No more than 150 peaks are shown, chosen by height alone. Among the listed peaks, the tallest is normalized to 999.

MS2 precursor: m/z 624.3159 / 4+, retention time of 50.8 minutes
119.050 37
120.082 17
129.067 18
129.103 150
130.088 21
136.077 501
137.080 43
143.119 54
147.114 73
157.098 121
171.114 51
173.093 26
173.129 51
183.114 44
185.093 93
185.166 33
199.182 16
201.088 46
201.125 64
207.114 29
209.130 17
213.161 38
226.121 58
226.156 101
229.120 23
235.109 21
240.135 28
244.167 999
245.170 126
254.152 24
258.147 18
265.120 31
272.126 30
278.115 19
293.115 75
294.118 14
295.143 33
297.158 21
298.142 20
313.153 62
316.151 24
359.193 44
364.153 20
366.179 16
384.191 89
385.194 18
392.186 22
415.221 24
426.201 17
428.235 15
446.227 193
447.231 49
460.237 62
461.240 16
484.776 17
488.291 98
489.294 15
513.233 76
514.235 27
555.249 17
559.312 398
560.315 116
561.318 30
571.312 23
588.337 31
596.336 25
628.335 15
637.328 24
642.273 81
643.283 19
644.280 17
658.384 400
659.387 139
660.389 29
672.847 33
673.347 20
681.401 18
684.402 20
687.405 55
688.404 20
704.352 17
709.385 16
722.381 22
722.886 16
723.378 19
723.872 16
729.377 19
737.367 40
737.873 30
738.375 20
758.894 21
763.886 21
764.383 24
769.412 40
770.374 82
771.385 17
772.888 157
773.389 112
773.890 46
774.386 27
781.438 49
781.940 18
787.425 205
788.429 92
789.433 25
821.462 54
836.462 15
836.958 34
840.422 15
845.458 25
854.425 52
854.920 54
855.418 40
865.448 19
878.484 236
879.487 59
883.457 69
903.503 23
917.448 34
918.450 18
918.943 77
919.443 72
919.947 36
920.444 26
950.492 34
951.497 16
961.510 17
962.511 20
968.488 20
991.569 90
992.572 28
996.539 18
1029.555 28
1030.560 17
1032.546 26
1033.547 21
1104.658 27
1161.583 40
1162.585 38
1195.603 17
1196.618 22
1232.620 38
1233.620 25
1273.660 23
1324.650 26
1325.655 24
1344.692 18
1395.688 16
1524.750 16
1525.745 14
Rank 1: SPQAEEKFKEVAEAYEVLSDPK, probability 0.99
Mods: none
Monoisotopic mass: 2493.2275 Da
Mass error: +2.8 ppm
Intensity explained: 77%
Measured neutral mass: 2493.234 Da
Ion assignments:
immonium F	120.08
y1-H2O	129.10
y1-NH3	130.09
immonium Y	136.08
immonium Y+i	137.08
int VA-CO	143.12
y1	147.11
a2	157.10
int VA	171.11
int AE-CO	173.09
int LS-CO	173.13
int LS-H2O	183.11
b2	185.09
int VL-CO	185.17
int AE	201.09
int LS	201.13
int AY-CO	207.11
int VL	213.16
int PQ	226.12
y2-H2O	226.16
int EV	229.12
int AY	235.11
int EK-H2O	240.14
y2	244.17
y2+i	245.17
int EK	258.15
int YE-CO	265.12
int AEA	272.13
int YE	293.12
int YE+i	294.12
b3-H2O	295.14
int PQA	297.16
int LSD-H2O	298.14
b3	313.15
int LSD	316.15
y3	359.19
int EAY	364.15
b4-H2O	366.18
b4	384.19
b4+i	385.19
int YEV	392.19
int VLSD	415.22
int PQAE	426.20
y4	446.23
y4+i	447.23
b5	513.23
b5+i	514.24
int PQAEE	555.25
y5	559.31
y5+i	560.32
y5+2i	561.32
b11(2+)	637.33
b6	642.27
y6	658.38
y6+i	659.39
y6+2i	660.39
b12(2+)	672.85
b12(2+)+i	673.35
y18(3+)	704.35
b13(2+)	737.37
b13(2+)+i	737.87
b13(2+)+2i	738.38
b14-H2O(2+)	763.89
b14-NH3(2+)	764.38
y7-H2O	769.41
b7	770.37
b14(2+)	772.89
b14(2+)+i	773.39
b14(2+)+2i	773.89
b14(2+)+3i	774.39
y7	787.43
y7+i	788.43
y7+2i	789.43
b15(2+)	854.43
b15(2+)+i	854.92
b15(2+)+2i	855.42
b8	917.45
b8+i	918.45
b16(2+)	918.94
b16(2+)+i	919.44
b16(2+)+2i	919.95
b16(2+)+3i	920.44
y8	950.49
y8+i	951.50
b17(2+)	968.49
y21-NH3(2+)	1195.60
b11	1273.66
b12	1344.69

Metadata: The biological material was derived from Homo sapiens. Digested with trypsin. Fragmentation = HCD.